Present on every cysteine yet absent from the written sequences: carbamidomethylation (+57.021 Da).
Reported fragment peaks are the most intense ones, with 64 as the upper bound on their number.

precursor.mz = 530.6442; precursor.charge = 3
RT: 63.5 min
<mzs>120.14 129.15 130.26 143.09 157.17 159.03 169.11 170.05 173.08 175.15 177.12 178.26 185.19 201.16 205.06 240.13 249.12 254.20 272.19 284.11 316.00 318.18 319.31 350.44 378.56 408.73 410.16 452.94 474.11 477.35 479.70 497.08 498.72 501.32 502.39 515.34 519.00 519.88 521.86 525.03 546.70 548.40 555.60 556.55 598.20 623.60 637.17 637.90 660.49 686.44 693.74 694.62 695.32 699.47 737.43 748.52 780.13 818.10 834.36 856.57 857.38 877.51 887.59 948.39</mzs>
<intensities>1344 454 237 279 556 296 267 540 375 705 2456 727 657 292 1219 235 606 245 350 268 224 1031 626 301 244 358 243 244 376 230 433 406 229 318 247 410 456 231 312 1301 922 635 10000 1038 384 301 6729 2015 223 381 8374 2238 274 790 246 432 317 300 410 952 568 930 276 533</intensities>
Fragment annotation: y1 = 175.15, y6 = 660.49, y8 = 856.57, y10^2 = 555.60, y11^2 = 637.17, y12^2 = 693.74, b2 = 205.06, b3 = 318.18, y1-H2O = 157.17, a2 = 177.12, y10-H2O^2 or y10-NH3^2 = 546.70, p-H2O^3 = 525.03, imm F = 120.14, y8 iso1 = 857.38
Ranked matches:
1. GFLYPRPVSVSLVR (99%)
Mods: none
Elemental formula: C75H120N20O18
Precursor error: +1.1 ppm
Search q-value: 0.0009
Precursor neutral mass: 1588.911 Da
Order not shown by the fragments: G1-F2, P5-R6, P7-V8, S9-V13

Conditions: The sample derives from Methylorubrum extorquens PA1. The digest was prepared with trypsin. The instrument was Orbitrap Fusion, and the fragmentation method was HCD. Fragment tolerance: 0.5 m/z.